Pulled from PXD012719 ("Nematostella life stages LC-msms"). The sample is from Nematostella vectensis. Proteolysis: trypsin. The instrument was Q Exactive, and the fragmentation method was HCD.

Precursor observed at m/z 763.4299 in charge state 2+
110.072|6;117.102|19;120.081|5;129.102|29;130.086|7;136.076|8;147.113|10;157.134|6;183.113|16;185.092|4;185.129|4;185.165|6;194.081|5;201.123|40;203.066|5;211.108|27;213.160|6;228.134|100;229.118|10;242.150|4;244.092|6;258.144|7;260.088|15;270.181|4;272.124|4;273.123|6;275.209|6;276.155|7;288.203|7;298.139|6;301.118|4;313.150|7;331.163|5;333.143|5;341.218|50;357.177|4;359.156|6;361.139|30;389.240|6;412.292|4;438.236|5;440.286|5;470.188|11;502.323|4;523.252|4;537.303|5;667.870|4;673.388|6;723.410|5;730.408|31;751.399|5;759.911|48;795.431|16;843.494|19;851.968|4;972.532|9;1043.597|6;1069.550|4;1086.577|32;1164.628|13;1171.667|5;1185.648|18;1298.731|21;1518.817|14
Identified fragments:
y1-H2O	129.102
y1-NH3	130.086
y1	147.113
internal LV-CO	185.165
b2-NH3	211.108
internal LV	213.160
b2	228.134
internal QL	242.150
internal NE	244.092
y2-H2O	258.144
y2	276.155
b3	341.218
internal NEL	357.177
y3	389.240
a4	412.292
b4	440.286
y4	502.323
b5-NH3	537.303
y6	673.388
y7	730.408
y8	843.494
y9	972.532
y10-NH3	1069.550
y10	1086.577
y11	1185.648
y12	1298.731
Match: VQLVNELGGNLIEK 0.99
Modified residues: none
Chemical formula: C67H116N18O22
Calculated monoisotopic mass: 1524.8512 Da
Error: -3.9 ppm
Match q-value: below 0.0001
Source protein: Spectrin beta chain (NEMVEDRAFT_v1g165235, A7S1C0)
Protein positions: 881-894
Species: Nematostella vectensis
Measured neutral mass: 1524.845 Da
Order not shown by the fragments: V1-Q2, G9-N10